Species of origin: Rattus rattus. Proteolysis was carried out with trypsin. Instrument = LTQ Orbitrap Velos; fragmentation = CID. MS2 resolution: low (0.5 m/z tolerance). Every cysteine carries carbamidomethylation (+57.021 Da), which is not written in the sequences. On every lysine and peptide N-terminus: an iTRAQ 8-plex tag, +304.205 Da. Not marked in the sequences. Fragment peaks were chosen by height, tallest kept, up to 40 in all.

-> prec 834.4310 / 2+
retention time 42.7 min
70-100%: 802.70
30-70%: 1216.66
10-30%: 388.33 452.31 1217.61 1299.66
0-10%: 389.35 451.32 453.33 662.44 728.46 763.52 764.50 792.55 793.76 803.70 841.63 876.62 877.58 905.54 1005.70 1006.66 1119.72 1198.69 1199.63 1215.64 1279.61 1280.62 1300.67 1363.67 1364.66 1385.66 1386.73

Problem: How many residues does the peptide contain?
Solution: Length: 12 residues.

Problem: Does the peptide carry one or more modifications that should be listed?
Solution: Yes. What should be reported: oxidation on M1.

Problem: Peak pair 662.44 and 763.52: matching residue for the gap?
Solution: The gap equals 101.08 and corresponds to threonine (T), which has a residue mass of 101.05.

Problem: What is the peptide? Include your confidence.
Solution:
- M[+15.9949]PNEITSADTIR | secure

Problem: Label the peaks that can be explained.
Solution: y3 389.35 | b1 452.31 | b1 13C 453.33 | y6 662.44 | y7 763.52 | y8 876.62 | b5 905.54 | y11-18 1198.69 | y11 1216.66 | y11 13C 1217.61 | b9 1279.61 | b9 13C 1280.62 | b10-17 1363.67 | b10-17 13C 1364.66

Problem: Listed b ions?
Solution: b1, b5 and b9.

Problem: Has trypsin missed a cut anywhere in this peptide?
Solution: It has none.